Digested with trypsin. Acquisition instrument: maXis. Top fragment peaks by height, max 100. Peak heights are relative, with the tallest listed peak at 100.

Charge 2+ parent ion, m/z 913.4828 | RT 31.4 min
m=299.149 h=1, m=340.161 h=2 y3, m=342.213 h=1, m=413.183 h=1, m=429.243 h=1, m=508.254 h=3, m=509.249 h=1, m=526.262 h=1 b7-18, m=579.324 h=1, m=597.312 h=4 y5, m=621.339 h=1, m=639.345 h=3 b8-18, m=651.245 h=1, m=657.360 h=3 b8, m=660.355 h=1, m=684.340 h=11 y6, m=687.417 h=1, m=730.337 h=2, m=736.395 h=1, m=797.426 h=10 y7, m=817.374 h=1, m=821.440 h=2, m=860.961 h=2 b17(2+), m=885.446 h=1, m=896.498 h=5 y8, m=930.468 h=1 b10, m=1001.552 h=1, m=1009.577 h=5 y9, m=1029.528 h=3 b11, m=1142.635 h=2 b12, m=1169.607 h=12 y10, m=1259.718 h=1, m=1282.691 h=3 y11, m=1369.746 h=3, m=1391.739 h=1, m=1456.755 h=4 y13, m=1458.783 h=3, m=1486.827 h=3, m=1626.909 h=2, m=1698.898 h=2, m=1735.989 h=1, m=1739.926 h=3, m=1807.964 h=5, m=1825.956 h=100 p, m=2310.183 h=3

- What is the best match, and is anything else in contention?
  - AGAGLSSLC[+57.0215]LVLSTRPHS	99%

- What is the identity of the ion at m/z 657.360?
  m/z 657.360 is identified as b8, representing the first 8 residues (AGAGLSSL), charge 1+.

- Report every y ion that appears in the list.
  y3, y5, y6, y7, y8, y9, y10, y11 and y13.

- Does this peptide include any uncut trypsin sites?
  The peptide contains none.